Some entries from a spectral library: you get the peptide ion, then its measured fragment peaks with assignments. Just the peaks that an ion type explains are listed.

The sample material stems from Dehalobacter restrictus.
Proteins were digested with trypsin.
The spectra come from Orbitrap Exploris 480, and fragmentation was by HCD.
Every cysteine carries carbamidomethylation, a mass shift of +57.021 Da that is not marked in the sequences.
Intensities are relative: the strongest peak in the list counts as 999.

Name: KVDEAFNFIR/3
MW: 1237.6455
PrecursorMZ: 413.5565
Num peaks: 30
120.081 999 immonium F
157.108 10 y1-H2O
158.092 24 y1-NH3
175.119 186 y1
200.176 25 a2
218.139 10 y3²⁺
228.171 13 b2
234.124 36 int(FN-CO)
245.077 24 int(DE)
262.119 55 int(FN)
271.177 38 y2-NH3
288.203 125 y2
316.114 40 int(DEA)
325.187 18 b3-H2O
343.198 50 b3
415.181 15 int(VDEA)
418.244 20 y3-NH3
435.271 227 y3
444.245 33 a4
454.229 22 b4-H2O
472.240 70 b4
515.283 93 a5
525.267 45 b5-H2O
532.287 190 y4-NH3
543.277 155 b5
549.314 308 y4
662.352 22 a6
679.356 91 y5-NH3
690.345 28 b6
696.381 43 y5
Confidence: 0.99

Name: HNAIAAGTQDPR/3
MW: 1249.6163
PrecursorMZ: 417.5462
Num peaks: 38
110.071 210 immonium H
112.087 13 immonium R-NH3
131.081 25 int(GT-CO)
141.066 25 int(GT-H2O)
158.092 44 y1-NH3
159.076 14 int(GT)
175.119 142 y1
186.087 27 int(NA)
218.619 19 b4²⁺
235.083 18 b2-NH3
249.127 11 y4-H2O²⁺
252.110 130 b2
254.138 12 b5²⁺
254.162 19 y2-H2O
255.146 52 y2-NH3
272.172 999 y2
299.172 25 int(NAI)
305.136 71 b3-H2O
323.146 171 b3
328.161 13 y6-H2O²⁺
345.141 12 int(TQD)
370.208 14 int(NAIA)
387.199 19 y3
408.236 43 a4
436.230 162 b4
479.272 26 a5
498.232 19 y4-NH3
507.267 210 b5
515.257 50 y4
550.310 14 a6
578.304 46 b6
616.305 24 y5
635.326 32 b7
655.317 40 y6-H2O
673.327 51 y6
726.353 34 y7-H2O
744.363 19 y7
797.390 26 y8-H2O
Confidence: 0.99